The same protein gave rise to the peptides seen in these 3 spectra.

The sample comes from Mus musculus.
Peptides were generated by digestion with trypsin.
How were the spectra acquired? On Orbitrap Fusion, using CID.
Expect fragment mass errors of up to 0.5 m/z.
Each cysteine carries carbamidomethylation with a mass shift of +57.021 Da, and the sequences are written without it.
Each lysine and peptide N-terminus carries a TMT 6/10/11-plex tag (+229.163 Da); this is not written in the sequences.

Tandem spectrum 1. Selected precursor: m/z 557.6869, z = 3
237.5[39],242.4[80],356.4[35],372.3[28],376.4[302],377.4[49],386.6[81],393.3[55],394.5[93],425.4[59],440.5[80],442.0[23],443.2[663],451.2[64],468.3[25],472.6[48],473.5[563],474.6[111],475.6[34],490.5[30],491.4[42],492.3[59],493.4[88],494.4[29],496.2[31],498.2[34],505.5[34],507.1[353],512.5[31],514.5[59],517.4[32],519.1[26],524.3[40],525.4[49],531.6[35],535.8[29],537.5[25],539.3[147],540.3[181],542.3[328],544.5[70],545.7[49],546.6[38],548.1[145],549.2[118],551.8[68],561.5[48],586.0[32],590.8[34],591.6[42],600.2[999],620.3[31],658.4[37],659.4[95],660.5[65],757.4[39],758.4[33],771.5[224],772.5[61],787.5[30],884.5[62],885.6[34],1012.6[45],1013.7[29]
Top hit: SVELIIQVSPK
Match probability: 0.98
Marked peaks:
376.4 → y(1)
377.4 → y(1) isotope
386.6 → b(5) 2+
394.5 → y(5) 2+
443.2 → b(6) 2+
473.5 → y(2)
474.6 → y(2) isotope
507.1 → b(7) 2+ or y(7) 2+
542.3 → y(3)-H2O
600.2 → b(9) 2+
658.4 → b(4)
659.4 → y(4)
771.5 → b(5)
772.5 → b(5) isotope
787.5 → y(5)
884.5 → b(6)
885.6 → b(6) isotope
1012.6 → b(7)

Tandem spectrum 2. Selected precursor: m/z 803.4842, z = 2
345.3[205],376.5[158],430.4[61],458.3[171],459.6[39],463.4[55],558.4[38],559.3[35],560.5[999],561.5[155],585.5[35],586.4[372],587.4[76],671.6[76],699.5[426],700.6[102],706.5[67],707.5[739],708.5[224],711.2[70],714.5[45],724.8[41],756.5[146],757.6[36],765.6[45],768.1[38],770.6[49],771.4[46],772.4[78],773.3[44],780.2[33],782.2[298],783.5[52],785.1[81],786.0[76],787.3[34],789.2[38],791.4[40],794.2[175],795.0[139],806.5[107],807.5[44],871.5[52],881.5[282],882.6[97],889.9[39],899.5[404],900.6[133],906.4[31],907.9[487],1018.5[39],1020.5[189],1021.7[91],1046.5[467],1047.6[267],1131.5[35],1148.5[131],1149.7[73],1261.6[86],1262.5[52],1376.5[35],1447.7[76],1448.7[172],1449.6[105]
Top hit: DIQLTVFPSK
Match probability: 0.99
Marked peaks:
345.3 → b(1)
376.5 → y(1)
430.4 → a(2)
458.3 → b(2)
463.4 → y(2)
558.4 → a(3)
560.5 → y(3)
561.5 → y(3) isotope
586.4 → b(3)
587.4 → b(3) isotope
671.6 → a(4)
699.5 → b(4)
700.6 → b(4) isotope
707.5 → y(4)
708.5 → y(4) isotope
772.4 → a(5)
783.5 → b(5)-NH3
806.5 → y(5)
807.5 → y(5) isotope
871.5 → a(6)
881.5 → b(6)-H2O
899.5 → b(6)
900.6 → b(6) isotope
907.9 → y(6)
1020.5 → y(7)
1021.7 → y(7) isotope
1046.5 → b(7)
1047.6 → b(7) isotope
1148.5 → y(8)
1149.7 → y(8) isotope
1261.6 → y(9)
1262.5 → y(9) isotope

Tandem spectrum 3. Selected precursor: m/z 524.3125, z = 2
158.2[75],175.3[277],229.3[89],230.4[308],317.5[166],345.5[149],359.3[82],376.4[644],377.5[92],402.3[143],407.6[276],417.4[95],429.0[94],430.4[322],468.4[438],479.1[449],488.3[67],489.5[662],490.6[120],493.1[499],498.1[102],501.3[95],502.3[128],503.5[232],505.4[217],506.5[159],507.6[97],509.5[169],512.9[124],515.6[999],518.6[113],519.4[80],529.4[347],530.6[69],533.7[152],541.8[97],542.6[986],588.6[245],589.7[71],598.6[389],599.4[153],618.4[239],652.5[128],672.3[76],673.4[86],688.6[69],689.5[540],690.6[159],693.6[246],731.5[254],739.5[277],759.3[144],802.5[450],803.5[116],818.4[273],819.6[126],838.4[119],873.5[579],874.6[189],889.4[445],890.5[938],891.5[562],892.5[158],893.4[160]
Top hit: SLVCLAR
Match probability: 0.98
Marked peaks:
158.2 → y(1)-NH3
175.3 → y(1)
359.3 → y(3)
402.3 → a(2)
430.4 → b(2)
501.3 → a(3) or y(4)-H2O
502.3 → y(4)-NH3
515.6 → p-H2O 2+
529.4 → b(3)
530.6 → b(3) isotope
618.4 → y(5)
672.3 → b(4)-NH3
689.5 → b(4)
690.6 → b(4) isotope
731.5 → y(6)
802.5 → b(5)
803.5 → b(5) isotope
873.5 → b(6)
874.6 → b(6) isotope

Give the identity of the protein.
Vascular cell adhesion protein 1 (Vcam1, P29533).

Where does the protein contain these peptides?
SLVCLAR (480-486), SVELIIQVSPK (591-601), DIQLTVFPSK (602-611).

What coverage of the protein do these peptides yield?
The covered part amounts to 28 of 739 residues (4%).